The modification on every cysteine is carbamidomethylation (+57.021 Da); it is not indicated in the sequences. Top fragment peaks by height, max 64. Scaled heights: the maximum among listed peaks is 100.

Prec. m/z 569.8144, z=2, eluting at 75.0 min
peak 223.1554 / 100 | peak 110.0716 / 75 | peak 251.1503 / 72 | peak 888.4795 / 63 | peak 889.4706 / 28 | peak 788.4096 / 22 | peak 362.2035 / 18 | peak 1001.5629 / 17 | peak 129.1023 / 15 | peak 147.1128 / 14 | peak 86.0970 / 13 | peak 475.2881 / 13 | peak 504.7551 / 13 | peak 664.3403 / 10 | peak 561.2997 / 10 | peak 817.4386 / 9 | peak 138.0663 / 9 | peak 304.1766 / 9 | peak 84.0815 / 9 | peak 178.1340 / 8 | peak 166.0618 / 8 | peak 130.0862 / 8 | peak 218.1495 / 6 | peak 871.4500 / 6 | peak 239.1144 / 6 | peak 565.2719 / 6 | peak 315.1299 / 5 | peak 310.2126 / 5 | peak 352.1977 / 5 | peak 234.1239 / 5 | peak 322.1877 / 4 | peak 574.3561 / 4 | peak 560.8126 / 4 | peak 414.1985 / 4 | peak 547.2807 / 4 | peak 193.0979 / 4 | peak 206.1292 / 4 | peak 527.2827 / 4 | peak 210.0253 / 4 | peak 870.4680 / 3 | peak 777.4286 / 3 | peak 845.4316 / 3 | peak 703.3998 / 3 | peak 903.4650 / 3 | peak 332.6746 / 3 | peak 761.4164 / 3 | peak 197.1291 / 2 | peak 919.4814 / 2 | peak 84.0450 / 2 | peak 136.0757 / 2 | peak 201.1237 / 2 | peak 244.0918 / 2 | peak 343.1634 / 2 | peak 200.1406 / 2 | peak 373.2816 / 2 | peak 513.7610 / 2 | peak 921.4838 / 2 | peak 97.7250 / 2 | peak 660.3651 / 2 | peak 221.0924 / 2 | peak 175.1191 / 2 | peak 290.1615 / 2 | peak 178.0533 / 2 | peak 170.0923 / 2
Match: HIANEVLGSAK
ID confidence: secure, 99%
Elemental formula: C49H83N15O16
Calculated mass: 1137.6142 Da
Precursor mass error: +0.0 ppm
Share of listed intensity explained: 77%
Cleavages seen: 9 of 10
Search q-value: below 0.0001
Neutral mass: 1137.614 Da
Assignments:
84.0450: imm. E-H2O
84.0815: imm. K-NH3
86.0970: imm. L/I
110.0716: imm. H
129.1023: y1-H2O
130.0862: y1-NH3
147.1128: y1
200.1406: y2-H2O
201.1237: y2-NH3
218.1495: y2
223.1554: a2
244.0918: int. NE
251.1503: b2
304.1766: b3-H2O
315.1299: int. ANE
322.1877: b3
332.6746: b6^2+
343.1634: int. NEV
362.2035: y4
414.1985: int. ANEV
475.2881: y5
560.8126: prec-H2O^2+
561.2997: prec-NH3^2+
565.2719: b5
574.3561: y6
664.3403: b6
703.3998: y7
777.4286: b7
817.4386: y8
870.4680: y9-H2O
871.4500: y9-NH3
888.4795: y9
903.4650: b9-H2O
921.4838: b9
1001.5629: y10

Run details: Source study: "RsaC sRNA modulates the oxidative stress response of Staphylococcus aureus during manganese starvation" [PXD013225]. The biological material was derived from Staphylococcus aureus. Recorded for this sample: material: cytoplasmic proteins; method: label-free nanoLC-MS/MS. Cleaved with trypsin.